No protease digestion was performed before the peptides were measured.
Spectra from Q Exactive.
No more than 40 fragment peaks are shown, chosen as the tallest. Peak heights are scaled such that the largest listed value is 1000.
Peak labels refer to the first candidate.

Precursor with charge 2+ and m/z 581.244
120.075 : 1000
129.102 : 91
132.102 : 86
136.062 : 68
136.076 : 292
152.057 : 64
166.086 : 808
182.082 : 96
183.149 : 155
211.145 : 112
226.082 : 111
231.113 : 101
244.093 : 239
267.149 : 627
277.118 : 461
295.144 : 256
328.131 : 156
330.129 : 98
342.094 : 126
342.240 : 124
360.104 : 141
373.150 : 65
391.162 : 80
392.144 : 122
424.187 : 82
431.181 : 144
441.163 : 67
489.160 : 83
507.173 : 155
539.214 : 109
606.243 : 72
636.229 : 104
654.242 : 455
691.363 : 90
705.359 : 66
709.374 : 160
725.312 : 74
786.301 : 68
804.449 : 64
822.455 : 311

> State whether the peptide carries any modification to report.
No, none.

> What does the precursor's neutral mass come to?
That works out to 1160.473 Da: (m/z − 1.00728) × 2.

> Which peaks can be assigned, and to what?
{"166.086": "y1", "295.144": "b2", "424.187": "b3", "539.214": "b4", "654.242": "b5", "277.118": "y2-H2O", "391.162": "y3-H2O", "392.144": "y3-NH3", "606.243": "y5-NH3", "636.229": "b5-H2O", "267.149": "a2", "226.082": "int. NE-H2O", "244.093": "int. NE", "330.129": "int. DDV", "342.094": "int. EDD-H2O", "360.104": "int. EDD", "507.173": "int. FEDD"}

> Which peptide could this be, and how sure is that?
- FFEDDVNEF, 0.99

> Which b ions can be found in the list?
b2, b3, b4 and b5.